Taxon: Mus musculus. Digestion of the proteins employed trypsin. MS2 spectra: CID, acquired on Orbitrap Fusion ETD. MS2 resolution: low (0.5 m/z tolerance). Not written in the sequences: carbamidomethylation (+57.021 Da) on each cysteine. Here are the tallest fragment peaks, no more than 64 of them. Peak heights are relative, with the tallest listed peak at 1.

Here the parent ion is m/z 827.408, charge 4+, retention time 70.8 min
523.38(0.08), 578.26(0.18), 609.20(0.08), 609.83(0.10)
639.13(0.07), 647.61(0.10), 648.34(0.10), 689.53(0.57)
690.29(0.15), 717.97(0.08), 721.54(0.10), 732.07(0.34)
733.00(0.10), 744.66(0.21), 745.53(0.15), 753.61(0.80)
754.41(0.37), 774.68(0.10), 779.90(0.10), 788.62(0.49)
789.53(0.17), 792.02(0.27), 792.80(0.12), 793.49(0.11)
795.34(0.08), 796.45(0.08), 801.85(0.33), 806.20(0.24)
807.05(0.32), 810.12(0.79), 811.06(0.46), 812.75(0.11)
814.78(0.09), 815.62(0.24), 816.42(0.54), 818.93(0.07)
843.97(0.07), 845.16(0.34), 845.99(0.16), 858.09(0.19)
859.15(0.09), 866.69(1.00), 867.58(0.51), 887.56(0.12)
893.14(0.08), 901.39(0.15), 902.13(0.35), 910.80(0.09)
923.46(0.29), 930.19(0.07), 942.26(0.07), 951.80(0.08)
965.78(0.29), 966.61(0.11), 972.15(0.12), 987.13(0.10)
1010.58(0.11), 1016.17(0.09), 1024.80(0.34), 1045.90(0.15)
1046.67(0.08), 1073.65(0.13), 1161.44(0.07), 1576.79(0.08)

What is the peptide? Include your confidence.
YDADLENKLVDWIILQCAEDIEHPPPGR
Assignment confidence: secure

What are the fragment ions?
523.38 y5+, 578.26 b5+, 609.20 y11++, 639.13 b11++, 689.53 y12++, 732.07 b12++, 753.61 y13++, 788.62 b13++, 810.12 y14++, 845.16 b14++, 866.69 y15++, 901.39 b15++, 910.80 y23+++, 965.78 b16++, 1010.58 y26+++, 1016.17 y17++, 1045.90 b17++, 1073.65 y18++, 1161.44 b10+

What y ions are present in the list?
y5, y11, y12, y13, y14, y15, y17, y18, y23 and y26.

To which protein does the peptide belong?
Transgelin-3 (Tagln3, Q9R1Q8), residues 22 to 49; the same sequence is also encoded elsewhere (other genes: 1).

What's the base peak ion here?
mz=866.69; ion=y15++; description=the last 15 residues (ILQCAEDIEHPPPGR), charge 2+